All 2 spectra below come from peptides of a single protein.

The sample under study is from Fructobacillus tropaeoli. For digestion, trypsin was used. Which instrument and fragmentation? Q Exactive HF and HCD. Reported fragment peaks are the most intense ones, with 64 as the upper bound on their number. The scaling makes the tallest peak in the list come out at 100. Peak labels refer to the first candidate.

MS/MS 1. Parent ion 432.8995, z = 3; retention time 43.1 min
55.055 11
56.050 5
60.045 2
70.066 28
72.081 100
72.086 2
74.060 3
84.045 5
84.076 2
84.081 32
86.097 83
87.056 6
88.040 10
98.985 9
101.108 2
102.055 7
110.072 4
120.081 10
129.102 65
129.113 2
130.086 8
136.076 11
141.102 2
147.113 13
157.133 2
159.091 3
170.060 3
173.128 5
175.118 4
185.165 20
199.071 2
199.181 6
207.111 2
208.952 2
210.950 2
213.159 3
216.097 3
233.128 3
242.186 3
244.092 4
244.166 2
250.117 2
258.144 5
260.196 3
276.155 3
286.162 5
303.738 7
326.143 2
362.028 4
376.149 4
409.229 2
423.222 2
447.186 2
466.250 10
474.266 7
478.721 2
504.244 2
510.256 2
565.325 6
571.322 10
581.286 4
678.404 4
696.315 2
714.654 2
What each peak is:
| m/z | ion |
|---|---|
| 72.081 | immonium V |
| 86.097 | immonium L/I |
| 129.102 | y1-H2O |
| 84.081 | immonium K-NH3 |
| 70.066 | immonium P |
| 185.165 | a2 |
| 147.113 | y1 |
| 136.076 | immonium Y |
| 88.040 | immonium D |
| 120.081 | immonium F |
| 130.086 | y1-NH3 |
| 102.055 | immonium E |
| 84.045 | immonium E-H2O |
| 258.144 | y2-H2O |
| 376.149 | int PYD |
| 581.286 | y5 |
| 213.159 | b2 |
| 276.155 | y2 |
| 74.060 | y1(2+) |
| 242.186 | int IK |
| 510.256 | y4 |
| 60.045 | immonium S |
| 101.108 | immonium K |
| 478.721 | y8(2+) |
| 504.244 | int KPYD |
| 696.315 | y6 |
| 447.186 | int PYDA |
| 423.222 | y3 |
Rank 1: VIKPYDASFEK - near certain

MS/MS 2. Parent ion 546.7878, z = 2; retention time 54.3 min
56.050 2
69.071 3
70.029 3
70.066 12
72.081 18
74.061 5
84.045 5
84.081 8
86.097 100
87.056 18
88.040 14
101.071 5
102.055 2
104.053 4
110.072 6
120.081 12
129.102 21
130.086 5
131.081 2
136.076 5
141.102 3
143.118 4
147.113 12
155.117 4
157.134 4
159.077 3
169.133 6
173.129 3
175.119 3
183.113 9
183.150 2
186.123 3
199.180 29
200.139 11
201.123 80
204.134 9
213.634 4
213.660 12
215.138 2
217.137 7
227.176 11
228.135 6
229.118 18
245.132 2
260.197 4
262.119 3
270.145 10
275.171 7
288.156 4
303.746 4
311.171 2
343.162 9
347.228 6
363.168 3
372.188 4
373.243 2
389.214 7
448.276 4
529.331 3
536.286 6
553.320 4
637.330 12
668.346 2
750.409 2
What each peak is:
| m/z | ion |
|---|---|
| 86.097 | immonium L/I |
| 201.123 | a2 |
| 129.102 | y1-H2O |
| 87.056 | immonium N |
| 229.118 | b2 |
| 88.040 | a1 |
| 637.330 | y6 |
| 147.113 | y1 |
| 120.081 | immonium F |
| 200.139 | int LN-CO |
| 343.162 | b3 |
| 204.134 | y2 |
| 84.081 | immonium K-NH3 |
| 389.214 | y4 |
| 275.171 | y3 |
| 228.135 | int LN |
| 536.286 | y5 |
| 130.086 | y1-NH3 |
| 74.061 | immonium T |
| 372.188 | y4-NH3 |
| 262.119 | int FN |
| 186.123 | y2-H2O |
| 363.168 | int TFN |
| 215.138 | int LT |
| 750.409 | y7 |
Rank 1: DLNLTFNAGK - near certain

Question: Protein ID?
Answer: ATPase component (AppF) (FTRO_0080140, A0A3F3H2E9).

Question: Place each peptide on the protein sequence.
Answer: DLNLTFNAGK (14-23), VIKPYDASFEK (270-280).

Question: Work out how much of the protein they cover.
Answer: Coverage 7% (21/311 residues).